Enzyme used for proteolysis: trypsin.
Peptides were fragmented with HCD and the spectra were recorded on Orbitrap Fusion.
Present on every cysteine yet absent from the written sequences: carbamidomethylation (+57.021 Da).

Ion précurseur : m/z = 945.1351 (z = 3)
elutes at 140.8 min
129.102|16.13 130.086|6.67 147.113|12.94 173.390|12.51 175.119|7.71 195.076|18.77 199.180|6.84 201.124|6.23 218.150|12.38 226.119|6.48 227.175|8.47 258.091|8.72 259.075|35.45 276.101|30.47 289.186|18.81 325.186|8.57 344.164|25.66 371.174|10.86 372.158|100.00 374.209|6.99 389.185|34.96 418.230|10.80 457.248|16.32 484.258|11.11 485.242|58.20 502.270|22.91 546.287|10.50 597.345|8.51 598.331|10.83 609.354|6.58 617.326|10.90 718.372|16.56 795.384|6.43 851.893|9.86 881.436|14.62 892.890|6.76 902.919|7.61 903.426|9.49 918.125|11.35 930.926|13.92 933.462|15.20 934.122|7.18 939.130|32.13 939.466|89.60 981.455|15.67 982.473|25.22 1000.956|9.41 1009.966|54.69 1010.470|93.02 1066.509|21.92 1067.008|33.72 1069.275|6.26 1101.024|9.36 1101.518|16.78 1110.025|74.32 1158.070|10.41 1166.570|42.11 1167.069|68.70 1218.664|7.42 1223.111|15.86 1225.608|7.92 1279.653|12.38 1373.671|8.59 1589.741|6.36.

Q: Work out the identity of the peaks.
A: 147.113 y1 | 218.150 y2 | 289.186 y3 | 418.230 y4 | 546.287 y5 | 617.326 y6 | 718.372 y7 | 881.436 y8 | 1225.608 y11 | 851.893 y15++ | 930.926 y17++ | 981.455 y18++ | 1009.966 y19++ | 1066.509 y20++ | 1110.025 y21++ | 1166.570 y22++ | 1223.111 y23++ | 1279.653 y24++ | 276.101 b2 | 389.185 b3 | 502.270 b4 | 129.102 y1-H2O | 130.086 y1-NH3 | 201.124 y2-NH3 | 1000.956 y19-H2O++ | 1101.024 y21-H2O++ | 1101.518 y21-NH3++ | 258.091 b2-H2O | 259.075 b2-NH3 | 325.186 b3-CH4SO | 371.174 b3-H2O | 372.158 b3-NH3 | 484.258 b4-H2O | 485.242 b4-NH3 | 597.345 b5-H2O | 598.331 b5-NH3 | 939.130 precursor-H2O+++ | 939.466 precursor-NH3+++ | 199.180 internal LL-CO | 227.175 internal LL | 374.209 internal M[+15.9949]LL | 1010.470 y19++ isotope | 1067.008 y20++ isotope | 1167.069 y22++ isotope

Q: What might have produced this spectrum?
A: QM[+15.9949]LLLSLGTGTNSEFDKTYTAQEAAK
Confidence: confident

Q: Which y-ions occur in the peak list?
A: y1, y2, y3, y4, y5, y6, y7, y8, y11, y15, y17, y18, y19, y20, y21, y22, y23 and y24.

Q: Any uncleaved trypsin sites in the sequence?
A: missed=1; after K17.

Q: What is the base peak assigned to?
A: m/z 372.158 is identified as b3-NH3, representing the first 3 residues (QML), charge 1+ after loss of ammonia.

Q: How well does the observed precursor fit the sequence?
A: By calculation the m/z is 945.1357, which means an error of -0.6 ppm.